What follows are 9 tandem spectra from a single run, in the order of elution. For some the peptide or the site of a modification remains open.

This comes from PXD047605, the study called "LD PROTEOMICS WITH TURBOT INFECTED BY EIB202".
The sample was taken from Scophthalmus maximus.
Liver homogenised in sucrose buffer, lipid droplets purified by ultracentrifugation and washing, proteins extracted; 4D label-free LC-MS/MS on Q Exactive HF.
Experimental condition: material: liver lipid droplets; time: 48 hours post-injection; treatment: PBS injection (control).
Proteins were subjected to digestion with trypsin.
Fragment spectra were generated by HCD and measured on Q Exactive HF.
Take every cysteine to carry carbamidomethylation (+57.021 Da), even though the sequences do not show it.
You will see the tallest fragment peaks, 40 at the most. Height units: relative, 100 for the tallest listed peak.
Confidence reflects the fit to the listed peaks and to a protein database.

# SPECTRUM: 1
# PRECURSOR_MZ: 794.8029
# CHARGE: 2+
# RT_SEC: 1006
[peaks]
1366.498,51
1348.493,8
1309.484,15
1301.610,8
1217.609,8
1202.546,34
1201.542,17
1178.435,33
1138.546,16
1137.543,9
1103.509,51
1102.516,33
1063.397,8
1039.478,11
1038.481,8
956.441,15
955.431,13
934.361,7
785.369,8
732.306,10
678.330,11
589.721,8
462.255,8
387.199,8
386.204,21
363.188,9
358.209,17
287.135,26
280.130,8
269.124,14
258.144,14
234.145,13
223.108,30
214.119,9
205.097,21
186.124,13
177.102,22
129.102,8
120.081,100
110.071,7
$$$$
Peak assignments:
mz,ion
223.11,y2 +FG
280.13,y3 +G
258.14,b2 +KE
732.31,b6
934.36,b8 +SD
1178.44,b10 +ED
589.72,b10 2+
1309.48,b11 +M
1366.50,b12 +G
205.10,y2-H2O
1348.49,b12-H2O
120.08,immonium F
Peptide: KEESEESDEDMGFG
Estimated probability: 99%
Calculated monoisotopic mass: 1587.5883 Da
Share of listed intensity explained: 42%
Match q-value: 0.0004
Termini: one end was not made by the enzyme
Residues the ladder does not order: K1-E2, E3-E6, S7-D8, E9-D10, F13-G14

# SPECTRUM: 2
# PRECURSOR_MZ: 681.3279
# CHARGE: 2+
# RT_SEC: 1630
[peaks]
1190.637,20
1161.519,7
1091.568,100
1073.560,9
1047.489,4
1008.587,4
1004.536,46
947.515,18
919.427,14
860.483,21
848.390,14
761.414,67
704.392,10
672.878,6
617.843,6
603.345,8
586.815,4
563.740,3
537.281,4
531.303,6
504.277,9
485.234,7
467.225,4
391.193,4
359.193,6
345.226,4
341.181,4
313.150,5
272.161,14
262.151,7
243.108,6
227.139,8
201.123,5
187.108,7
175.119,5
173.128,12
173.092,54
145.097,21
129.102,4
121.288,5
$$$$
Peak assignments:
mz,ion
175.12,y1 +R
345.23,y3 +GI
531.30,y4 +W
848.39,y7 +SDD
919.43,y8 +A
1047.49,y9 +Q
1161.52,y10 +N
201.12,b2 +SI
173.13,a2
Peptide: SINQASDDWGIR
Estimated probability: 90%
Calculated monoisotopic mass: 1360.6371 Da
Share of listed intensity explained: 13%
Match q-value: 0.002
Termini: one end was not made by the enzyme
Residues the ladder does not order: S1-I2, S6-D8, G10-I11

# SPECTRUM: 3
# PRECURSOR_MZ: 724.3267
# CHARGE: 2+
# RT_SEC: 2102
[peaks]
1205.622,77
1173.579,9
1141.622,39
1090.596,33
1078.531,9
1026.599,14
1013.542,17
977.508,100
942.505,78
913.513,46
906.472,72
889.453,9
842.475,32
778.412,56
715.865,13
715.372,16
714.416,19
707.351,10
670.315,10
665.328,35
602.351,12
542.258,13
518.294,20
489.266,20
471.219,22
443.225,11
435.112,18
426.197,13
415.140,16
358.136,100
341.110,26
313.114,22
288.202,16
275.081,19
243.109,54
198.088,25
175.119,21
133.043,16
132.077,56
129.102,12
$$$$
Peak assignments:
mz,ion
489.27,y5
602.35,y6 +I
942.51,y9 +PGW
1013.54,y10 +A
1173.58,y11 +C
275.08,b2 +CN
435.11,b3 +C
129.10,y1-H2O
133.04,a1
Peptide: CNCAPGWIGN[+0.9840]GLK
Estimated probability: 75%

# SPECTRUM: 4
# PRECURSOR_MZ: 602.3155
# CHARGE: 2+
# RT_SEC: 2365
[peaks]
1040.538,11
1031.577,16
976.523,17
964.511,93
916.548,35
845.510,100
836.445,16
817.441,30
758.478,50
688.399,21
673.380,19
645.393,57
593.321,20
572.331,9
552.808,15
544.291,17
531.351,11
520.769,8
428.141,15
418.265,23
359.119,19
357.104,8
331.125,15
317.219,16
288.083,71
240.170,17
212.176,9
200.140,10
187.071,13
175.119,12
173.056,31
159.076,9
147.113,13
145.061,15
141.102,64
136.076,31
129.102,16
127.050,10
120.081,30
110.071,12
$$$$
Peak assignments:
mz,ion
147.11,y1 +K
317.22,y3 +GL
418.27,y4 +T
531.35,y5 +L
645.39,y6 +N
758.48,y7 +I
845.51,y8 +S
916.55,y9 +A
1031.58,y10 +D
173.06,b2 +N[+0.9840]G
288.08,b3 +D
359.12,b4 +A
129.10,y1-H2O
428.14,b5-H2O
145.06,a2
331.13,a4
159.08,AS internal
187.07,DA internal
Peptide: N[+0.9840]GDASINLTGLK
Estimated probability: 98%
Calculated monoisotopic mass: 1202.6143 Da
Share of listed intensity explained: 52%
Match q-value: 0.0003
Residues the ladder does not order: N1-G2, G10-L11

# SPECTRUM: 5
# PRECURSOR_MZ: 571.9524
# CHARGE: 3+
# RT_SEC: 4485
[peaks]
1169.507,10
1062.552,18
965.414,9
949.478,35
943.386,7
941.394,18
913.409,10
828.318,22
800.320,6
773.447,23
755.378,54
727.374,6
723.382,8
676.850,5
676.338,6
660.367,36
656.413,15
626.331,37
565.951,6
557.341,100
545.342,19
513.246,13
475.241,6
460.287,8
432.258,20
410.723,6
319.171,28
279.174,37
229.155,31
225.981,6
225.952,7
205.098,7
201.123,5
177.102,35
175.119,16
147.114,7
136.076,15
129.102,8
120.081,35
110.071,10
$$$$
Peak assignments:
mz,ion
175.12,y1 +R
319.17,y3 +GS
432.26,y4 +L
545.34,y5 +L
660.37,y6 +D
773.45,y7 +I
676.34,y12 2+
755.38,y14 2+ +GT
205.10,b2 +GF
828.32,b8
941.39,b9 +I
1169.51,b11 +ID
177.10,a2
800.32,a8
565.95,parent-H2O 3+
120.08,immonium F
Peptide: GFGTDEQAIIDLLGSR + a sodium ion in place of a proton (+21.982 Da) (site open)
Estimated probability: 90%

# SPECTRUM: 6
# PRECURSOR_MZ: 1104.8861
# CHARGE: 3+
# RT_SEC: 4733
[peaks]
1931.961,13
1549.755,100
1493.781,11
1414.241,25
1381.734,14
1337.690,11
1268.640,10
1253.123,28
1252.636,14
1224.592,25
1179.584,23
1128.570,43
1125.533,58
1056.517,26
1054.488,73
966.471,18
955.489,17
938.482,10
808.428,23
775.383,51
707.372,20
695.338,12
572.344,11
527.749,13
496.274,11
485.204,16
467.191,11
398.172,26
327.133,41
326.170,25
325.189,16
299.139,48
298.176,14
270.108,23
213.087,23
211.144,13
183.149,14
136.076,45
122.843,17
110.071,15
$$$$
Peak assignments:
mz,ion
1054.49,y8
527.75,y8 2+
1125.53,y9 +A
1224.59,y10 +V
1337.69,y11 +I
1549.76,y13 +PD
775.38,y13 2+
1931.96,y17
966.47,y17 2+
1128.57,y20 2+ +PLN
1252.64,y22 2+ +FT
1414.24,y25 2+ +PII
327.13,b2 +YY
398.17,b3 +A
485.20,b4 +S
695.34,b6 +PI
808.43,b7 +I
955.49,b8 +F
467.19,b4-H2O
299.14,a2
183.15,PI-CO internal
211.14,PI internal
213.09,PD internal
270.11,PDG internal
298.18,SPI internal
325.19,PLN internal
326.17,IPD internal
572.34,PIIFT internal
136.08,immonium Y
Peptide: YYASPIIFTPLNPDGIPDIVAPCYEETKK selected as M+1
Estimated probability: 75%
Alternatives: YYASPIIFTPLN[+0.9840]PDGIPDIVAPCYEETKK (prob. 15%)
The extra dalton could be deamidation or an isotope peak.

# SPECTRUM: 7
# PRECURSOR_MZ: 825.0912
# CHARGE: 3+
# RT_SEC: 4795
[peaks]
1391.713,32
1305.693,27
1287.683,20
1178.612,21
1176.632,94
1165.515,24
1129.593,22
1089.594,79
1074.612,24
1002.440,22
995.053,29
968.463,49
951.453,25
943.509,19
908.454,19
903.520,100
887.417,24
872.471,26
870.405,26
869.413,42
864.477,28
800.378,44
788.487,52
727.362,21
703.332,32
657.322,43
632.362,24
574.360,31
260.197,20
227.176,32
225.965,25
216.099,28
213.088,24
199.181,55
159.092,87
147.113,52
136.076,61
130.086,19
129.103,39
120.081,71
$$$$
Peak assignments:
mz,ion
147.11,y1 +K
260.20,y2 +I
574.36,y5 +NSI
788.49,y7 +TI
903.52,y8 +D
1089.59,y9 +W
1176.63,y10 +S
1391.71,y12 +SQ
227.18,b2 +LL
657.32,b6
869.41,b8 +PD
968.46,b9 +V
129.10,y1-H2O
130.09,y1-NH3
1287.68,y11-NH3
951.45,b9-NH3
199.18,a2
213.09,PD internal
216.10,SQ internal
159.09,immonium W
Peptide: LLNDSNPDVLSQSWDTINSIIK selected as M+1
Estimated probability: 98%
Calculated monoisotopic mass: 2471.2544 Da
Share of listed intensity explained: 61%
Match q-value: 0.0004
Residues the ladder does not order: N3-N6, P7-D8, S11-Q12, T16-I17, N18-I20

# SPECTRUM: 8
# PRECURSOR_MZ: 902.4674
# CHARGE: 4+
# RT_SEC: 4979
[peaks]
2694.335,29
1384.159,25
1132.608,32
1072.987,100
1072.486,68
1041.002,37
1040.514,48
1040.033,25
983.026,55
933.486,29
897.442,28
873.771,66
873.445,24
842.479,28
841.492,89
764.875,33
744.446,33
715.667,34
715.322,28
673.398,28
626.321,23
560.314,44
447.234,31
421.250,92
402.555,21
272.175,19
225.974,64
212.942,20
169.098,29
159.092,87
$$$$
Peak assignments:
mz,ion
560.31,y6
673.40,y7 +I
744.45,y8 +A
841.49,y9 +P
421.25,y9 2+
933.49,y19 2+
983.03,y20 2+ +V
1132.61,y22 2+ +WL
764.88,b12 2+
873.45,b23 3+
169.10,PA internal
159.09,immonium W
Peptide: ENLFHSVLECLWLVGSSHHTSIAFPAIGTGGLR selected as M+1
Estimated probability: 90%
Calculated monoisotopic mass: 3604.8249 Da
Share of listed intensity explained: 45%
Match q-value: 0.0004
Residues the ladder does not order: E1-L11, G15-A23, G28-R33

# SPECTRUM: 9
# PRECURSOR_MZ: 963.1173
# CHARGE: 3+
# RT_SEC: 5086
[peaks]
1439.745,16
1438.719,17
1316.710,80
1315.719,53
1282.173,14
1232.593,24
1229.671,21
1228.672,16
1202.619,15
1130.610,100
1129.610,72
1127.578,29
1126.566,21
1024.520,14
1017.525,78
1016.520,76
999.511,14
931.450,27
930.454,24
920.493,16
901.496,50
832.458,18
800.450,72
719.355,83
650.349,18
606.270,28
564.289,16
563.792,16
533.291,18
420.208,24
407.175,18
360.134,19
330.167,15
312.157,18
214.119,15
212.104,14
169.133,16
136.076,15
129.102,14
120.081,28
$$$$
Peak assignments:
mz,ion
1016.52,y8
1232.59,y10 +SE
120.08,immonium F
1017.53,y8 M+1
Peptide: DLFNAAFLSCWSELSEDQQDELIR selected as M+1
Estimated probability: 30%
Alternatives: ILCSGQGSM[+15.9949]SSHPQSPLAMKDRPSGSR (prob. 10%)
More than one sequence is compatible with the scan.